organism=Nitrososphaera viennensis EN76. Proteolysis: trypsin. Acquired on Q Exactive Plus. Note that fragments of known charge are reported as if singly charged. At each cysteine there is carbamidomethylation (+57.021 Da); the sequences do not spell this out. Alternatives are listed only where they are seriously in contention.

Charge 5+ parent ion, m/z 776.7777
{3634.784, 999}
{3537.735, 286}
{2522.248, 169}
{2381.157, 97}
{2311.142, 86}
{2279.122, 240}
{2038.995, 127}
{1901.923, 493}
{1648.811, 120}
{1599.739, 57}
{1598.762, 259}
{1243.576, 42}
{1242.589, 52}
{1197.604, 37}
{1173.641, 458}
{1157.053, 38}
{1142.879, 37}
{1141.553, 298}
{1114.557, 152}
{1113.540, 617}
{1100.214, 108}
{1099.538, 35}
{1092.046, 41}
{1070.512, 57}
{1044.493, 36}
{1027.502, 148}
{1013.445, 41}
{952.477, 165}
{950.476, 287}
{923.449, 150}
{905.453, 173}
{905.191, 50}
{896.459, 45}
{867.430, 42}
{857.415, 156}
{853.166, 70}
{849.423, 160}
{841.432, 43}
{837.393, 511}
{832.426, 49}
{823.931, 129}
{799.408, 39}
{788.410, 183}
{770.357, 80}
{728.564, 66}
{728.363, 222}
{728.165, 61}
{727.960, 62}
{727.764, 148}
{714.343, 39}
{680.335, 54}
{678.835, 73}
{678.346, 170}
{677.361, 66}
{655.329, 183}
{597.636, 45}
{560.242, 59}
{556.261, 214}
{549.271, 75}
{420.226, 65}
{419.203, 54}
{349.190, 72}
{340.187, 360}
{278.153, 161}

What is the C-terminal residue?
That is lysine (K).

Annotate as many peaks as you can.
- 278.153: y2 +MK
- 349.190: y3 +A
- 420.226: y4 +A
- 549.271: y5 +E
- 677.361: y6 +K
- 837.393: y7 +C
- 419.203: y7^2+
- 950.476: y8 +L
- 1113.540: y9 +Y
- 1242.589: y10 +E
- 678.346: y11^2+ +L
- 1598.762: y14 +GAD
- 849.423: y15^2+ +V
- 1901.923: y17 +GF
- 2038.995: y18 +H
- 680.335: y18^3+
- 1070.512: y19^2+ +T
- 2381.157: y22 +AGI
- 3537.735: y32
- 3634.784: y33 +P
- 727.764: y33^5+
- 1092.046: b20^2+
- 728.363: b20^3+
- 1141.553: b21^2+ +V
- 340.187: int PLE
- 556.261: int PLETD
- 655.329: int PLETDV
- 727.960: y33^5+ isotope
- 728.165: y33^5+ 2nd isotope

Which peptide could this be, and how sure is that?
NMPLETDVDQDKIAGITHGFVGADLEYLCKEAAMK
Conf.: 99%
Alternative assignments: n/a